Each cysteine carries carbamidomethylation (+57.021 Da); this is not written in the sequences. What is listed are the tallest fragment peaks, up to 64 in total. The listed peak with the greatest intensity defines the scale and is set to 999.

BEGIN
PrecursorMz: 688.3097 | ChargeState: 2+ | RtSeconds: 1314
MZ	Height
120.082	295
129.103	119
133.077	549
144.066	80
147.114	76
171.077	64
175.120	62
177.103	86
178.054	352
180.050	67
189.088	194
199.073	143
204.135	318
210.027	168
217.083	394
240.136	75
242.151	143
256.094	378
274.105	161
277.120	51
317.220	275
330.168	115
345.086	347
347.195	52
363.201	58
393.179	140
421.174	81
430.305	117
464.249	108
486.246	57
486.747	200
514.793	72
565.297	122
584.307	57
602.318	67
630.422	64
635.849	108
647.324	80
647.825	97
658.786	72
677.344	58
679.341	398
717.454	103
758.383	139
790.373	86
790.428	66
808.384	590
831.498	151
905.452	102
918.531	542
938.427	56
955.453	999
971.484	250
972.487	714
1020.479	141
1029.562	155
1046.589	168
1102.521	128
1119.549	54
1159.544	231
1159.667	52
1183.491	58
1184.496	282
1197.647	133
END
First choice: DTGFFENTTTSR
Assignment confidence: 0.99
Calculated mass: 1374.6052 Da; Backbone bonds with an ion: 9 of 11; Order not fixed by the main ion series: D1-T2, T10-S11
What each peak is: y(1) 175.120; y(3) 363.201; y(4) 464.249; y(5) 565.297; y(6) 679.341; y(7) 808.384; y(8) 955.453; y(9) 1102.521; y(10) 1159.544; b(2) 217.083; b(3) 274.105; b(4) 421.174; y(7)-H2O 790.373; y(8)-NH3 938.427; b(2)-H2O 199.073; b(3)-H2O 256.094; b(11)-H2O 1183.491; a(2) 189.088; a(4) 393.179; internal FE 277.120; imm F 120.082
Likely interfering peptide: TDLQSNSSLIIGK, 2+, precursor 688.38. Ions: y(1) 147.114; y(2) 204.135; y(3) 317.220; b(3) 330.168; y(4) 430.305; y(6) 630.422; y(7) 717.454; y(8) 831.498; y(9) 918.531; y(10) 1046.589; y(11) 1159.667

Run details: The sample derives from Candidatus Kuenenia stuttgartensis. Sample conditions: run type: fraction series; strain: CSTR1; material: cell extract; extract: size exclusion fraction F18 (0.5 mL); fraction: F18. Proteins were cut into peptides with trypsin. The measurements used Orbitrap Fusion as the mass spectrometer and HCD for fragmentation.